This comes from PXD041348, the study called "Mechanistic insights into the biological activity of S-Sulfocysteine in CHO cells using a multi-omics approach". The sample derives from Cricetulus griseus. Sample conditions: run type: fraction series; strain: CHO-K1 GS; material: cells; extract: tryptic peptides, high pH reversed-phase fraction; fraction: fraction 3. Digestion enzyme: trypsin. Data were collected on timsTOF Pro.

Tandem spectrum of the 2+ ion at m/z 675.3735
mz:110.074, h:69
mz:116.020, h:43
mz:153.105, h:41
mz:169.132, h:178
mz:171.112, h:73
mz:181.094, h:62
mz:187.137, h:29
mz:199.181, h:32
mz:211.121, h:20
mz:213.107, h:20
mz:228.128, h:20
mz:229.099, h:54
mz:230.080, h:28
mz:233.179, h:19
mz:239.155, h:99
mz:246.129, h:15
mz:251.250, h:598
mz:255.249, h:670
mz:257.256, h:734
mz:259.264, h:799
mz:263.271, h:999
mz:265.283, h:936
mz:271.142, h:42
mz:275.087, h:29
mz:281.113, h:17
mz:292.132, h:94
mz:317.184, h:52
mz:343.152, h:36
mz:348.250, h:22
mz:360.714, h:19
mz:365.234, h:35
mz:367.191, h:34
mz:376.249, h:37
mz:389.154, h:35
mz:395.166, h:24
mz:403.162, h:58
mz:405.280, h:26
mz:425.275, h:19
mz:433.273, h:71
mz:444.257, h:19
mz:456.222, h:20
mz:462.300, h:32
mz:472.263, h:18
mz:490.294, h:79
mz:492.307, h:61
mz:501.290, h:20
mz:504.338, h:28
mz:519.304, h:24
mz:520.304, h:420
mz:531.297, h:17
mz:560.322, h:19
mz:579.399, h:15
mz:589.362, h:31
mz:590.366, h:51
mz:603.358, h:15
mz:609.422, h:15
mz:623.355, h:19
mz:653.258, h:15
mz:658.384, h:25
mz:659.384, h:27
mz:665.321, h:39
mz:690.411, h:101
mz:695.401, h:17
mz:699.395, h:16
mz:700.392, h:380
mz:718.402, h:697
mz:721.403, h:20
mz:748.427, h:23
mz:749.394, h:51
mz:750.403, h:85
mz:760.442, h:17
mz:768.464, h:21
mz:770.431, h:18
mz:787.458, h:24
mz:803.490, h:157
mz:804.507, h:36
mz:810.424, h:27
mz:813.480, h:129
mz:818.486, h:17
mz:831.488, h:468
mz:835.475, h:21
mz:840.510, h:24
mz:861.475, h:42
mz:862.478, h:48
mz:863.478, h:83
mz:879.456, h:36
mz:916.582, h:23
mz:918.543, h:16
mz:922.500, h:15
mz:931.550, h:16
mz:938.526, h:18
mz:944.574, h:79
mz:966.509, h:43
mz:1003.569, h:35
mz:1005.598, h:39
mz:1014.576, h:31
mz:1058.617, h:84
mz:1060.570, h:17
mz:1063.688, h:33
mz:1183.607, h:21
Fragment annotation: y2 at 292.132, b1 at 376.249, y3-NH3 at 389.154, a2 at 405.280, int PTLL at 425.275, b2 at 433.273, a3 at 492.307, b3 at 520.304, a5 at 690.411, b5-H2O at 700.392, b5 at 718.402, a6 at 803.490, b6-H2O at 813.480, b6 at 831.488, a7 at 916.582, b7 at 944.574, b8 at 1058.617
Peptide: [TMTpro]-AGSPTLLNC[Carbamidomethyl]L
Conf.: very strong
Modified residues: a TMTpro tag on the N-terminus and carbamidomethylation on C9
Monoisotopic mass: 1348.7345 Da
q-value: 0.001
Neutral mass: 1348.732 Da
Residues the ladder does not order: P4-T5, C9-L10